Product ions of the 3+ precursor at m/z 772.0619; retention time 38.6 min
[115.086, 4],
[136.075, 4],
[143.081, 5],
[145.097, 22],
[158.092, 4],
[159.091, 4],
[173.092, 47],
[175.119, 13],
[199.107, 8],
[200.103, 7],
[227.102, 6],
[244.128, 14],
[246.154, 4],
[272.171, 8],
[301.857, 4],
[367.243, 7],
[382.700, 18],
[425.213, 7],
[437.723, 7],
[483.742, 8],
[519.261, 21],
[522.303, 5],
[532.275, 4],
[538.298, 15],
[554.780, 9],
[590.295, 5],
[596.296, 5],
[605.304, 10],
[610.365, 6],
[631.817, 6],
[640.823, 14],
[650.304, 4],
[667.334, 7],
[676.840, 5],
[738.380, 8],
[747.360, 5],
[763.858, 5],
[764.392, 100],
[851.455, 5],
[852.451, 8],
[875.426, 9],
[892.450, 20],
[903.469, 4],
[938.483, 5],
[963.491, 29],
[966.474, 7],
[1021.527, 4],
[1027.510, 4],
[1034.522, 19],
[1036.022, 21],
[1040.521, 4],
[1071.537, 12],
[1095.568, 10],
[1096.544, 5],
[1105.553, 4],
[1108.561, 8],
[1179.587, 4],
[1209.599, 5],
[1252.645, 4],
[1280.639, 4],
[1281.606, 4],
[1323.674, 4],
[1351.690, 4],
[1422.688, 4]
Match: TAAPLRPSWDNAAAQPELSYR (99%)
PTMs: none
Precursor mass error: +5.9 ppm
Bonds covered: 13 of 20
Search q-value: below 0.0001
Precursor neutral mass: 2313.164 Da
Residues whose order the peaks leave open: T1-A2, P4-R6, P7-D10, S19-Y20
Fragment assignments: int. AA-CO = 115.086 | imm(Y) = 136.075 | int. AA = 143.081 | a2 = 145.097 | y1-NH3 = 158.092 | imm(W) = 159.091 | b2 = 173.092 | y1 = 175.119 | int. PE-CO = 199.107 | int. AQ = 200.103 | int. PE = 227.102 | b3 = 244.128 | int. PLR = 367.243 | y6(2+) = 382.700 | y3 = 425.213 | y7-H2O(2+) = 437.723 | y4 = 538.298 | b11-H2O(2+) = 596.296 | b11(2+) = 605.304 | b6 = 610.365 | b12-H2O(2+) = 631.817 | b12(2+) = 640.823 | y5 = 667.334 | y6-NH3 = 747.360 | y6 = 764.392 | y7-NH3 = 875.426 | y7 = 892.450 | y8 = 963.491 | y18-NH3(2+) = 1027.510 | y9 = 1034.522 | y18(2+) = 1036.022 | y19(2+) = 1071.537 | b10 = 1095.568 | y10 = 1105.553 | b11 = 1209.599 | a12 = 1252.645 | b12 = 1280.639

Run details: Protein digestion was performed with trypsin. Spectra were acquired by HCD fragmentation; the instrument was Q Exactive.